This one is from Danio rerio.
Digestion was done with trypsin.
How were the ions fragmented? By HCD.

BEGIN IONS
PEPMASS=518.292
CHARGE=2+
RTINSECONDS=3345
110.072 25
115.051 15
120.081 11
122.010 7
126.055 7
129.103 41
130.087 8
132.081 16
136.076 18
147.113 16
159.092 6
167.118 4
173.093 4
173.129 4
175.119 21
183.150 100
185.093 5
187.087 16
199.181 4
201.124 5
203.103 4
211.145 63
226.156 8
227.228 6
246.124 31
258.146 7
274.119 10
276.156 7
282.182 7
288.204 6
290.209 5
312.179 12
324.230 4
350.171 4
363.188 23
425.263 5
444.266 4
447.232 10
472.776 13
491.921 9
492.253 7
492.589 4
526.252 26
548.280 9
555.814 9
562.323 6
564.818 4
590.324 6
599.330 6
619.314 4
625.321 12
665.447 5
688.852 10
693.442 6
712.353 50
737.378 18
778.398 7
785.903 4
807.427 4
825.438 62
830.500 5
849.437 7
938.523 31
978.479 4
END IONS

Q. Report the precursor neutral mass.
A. It is 1034.569 Da, since (m/z − 1.00728) × 2 gives that value.

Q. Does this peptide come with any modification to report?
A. Negative.

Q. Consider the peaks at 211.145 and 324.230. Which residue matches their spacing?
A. Observed 113.085, residue mass 113.084, matched to leucine or isoleucine (L/I).

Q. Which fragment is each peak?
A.
y1 +K	147.113
y2 +E	276.156
y3 +S	363.188
y4 +Y	526.252
y5 +V	625.321
y6 +S	712.353
y7 +I	825.438
y8 +L	938.523
b2 +PL	211.145
b3 +I	324.230
y1-H2O	129.103
y1-NH3	130.087
y2-H2O	258.146
y7-H2O	807.427
a2	183.150
int. IS-CO	173.129
int. IS	201.124
int. SVY	350.171
Imm-Y	136.076

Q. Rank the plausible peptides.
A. PLISVYSEK [fairly high]; alternatively IPLSRMYR [very low]
The fragments do not clearly separate these candidates.
Probably mixed in: SWPKPPPSLTEASEHIHR (4+), giving y1 175.119, b2 274.119, y2 312.179, y3 425.263, y4 562.323, y6 778.398, y7 849.437, y8 978.479